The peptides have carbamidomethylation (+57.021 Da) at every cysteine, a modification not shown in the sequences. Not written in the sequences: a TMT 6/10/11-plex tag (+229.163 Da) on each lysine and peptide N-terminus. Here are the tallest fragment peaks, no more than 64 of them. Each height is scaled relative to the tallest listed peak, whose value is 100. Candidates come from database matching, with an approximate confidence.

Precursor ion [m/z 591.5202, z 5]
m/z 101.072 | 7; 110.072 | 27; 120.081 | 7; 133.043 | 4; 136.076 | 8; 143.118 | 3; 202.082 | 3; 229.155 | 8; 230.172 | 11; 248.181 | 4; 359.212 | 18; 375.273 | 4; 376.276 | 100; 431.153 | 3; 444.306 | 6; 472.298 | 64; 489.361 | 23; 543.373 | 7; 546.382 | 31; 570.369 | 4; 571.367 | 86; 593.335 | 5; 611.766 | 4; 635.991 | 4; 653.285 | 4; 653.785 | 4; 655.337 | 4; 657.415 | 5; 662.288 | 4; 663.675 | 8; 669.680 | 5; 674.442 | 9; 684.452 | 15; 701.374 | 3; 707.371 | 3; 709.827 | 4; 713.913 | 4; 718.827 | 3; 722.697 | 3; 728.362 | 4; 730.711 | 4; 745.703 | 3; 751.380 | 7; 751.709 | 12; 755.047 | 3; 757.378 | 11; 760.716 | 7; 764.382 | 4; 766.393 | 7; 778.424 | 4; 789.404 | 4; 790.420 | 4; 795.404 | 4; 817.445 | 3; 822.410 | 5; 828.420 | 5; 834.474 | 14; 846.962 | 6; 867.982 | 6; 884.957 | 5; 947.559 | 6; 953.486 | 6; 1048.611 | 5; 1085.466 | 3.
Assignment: ELVLSNNDFHEAGIHTLCQGLK (confident)
PTMs: only the fixed ones; Chemical formula: C124[13C]8H211N33[15N]2O39S; Calculated monoisotopic mass: 2952.5533 Da; Precursor error: +3.8 ppm; Intensity explained: 80%; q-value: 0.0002; Taxon: Rattus norvegicus; Neutral mass: 2952.565 Da
Peak assignments: 376.276 = y1 +K | 489.361 = y2 +L | 546.382 = y3 +G | 674.442 = y4 +Q | 834.474 = y5 +C | 947.559 = y6 +L | 1048.611 = y7 +T | 593.335 = y8^2 +H | 713.913 = y11^2 +AGI | 778.424 = y12^2 +E | 846.962 = y13^2 +H | 728.362 = y17^3 | 757.378 = y18^3 +S | 359.212 = b1 +E | 472.298 = b2 +L | 571.367 = b3 +V | 684.452 = b4 +L | 764.382 = b11^2 | 828.420 = b13^2 +AG | 884.957 = b14^2 +I | 953.486 = b15^2 +H | 635.991 = b15^3 | 669.680 = b16^3 +T | 707.371 = b17^3 +L | 760.716 = b18^3 +C | 822.410 = b20^3 +QG | 657.415 = y4-NH3 | 817.445 = y5-NH3 | 444.306 = a2 | 543.373 = a3 | 202.082 = int. SN | 431.153 = int. SNND | 101.072 = imm(Q) | 110.072 = imm(H) | 120.081 = imm(F) | 133.043 = imm(C(cam)) | 230.172 = whole tag

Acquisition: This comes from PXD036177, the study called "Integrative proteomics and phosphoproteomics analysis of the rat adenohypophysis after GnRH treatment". The sample derives from Rattus norvegicus. The protease here was trypsin. The instrument was Q Exactive HF, and the fragmentation method was HCD.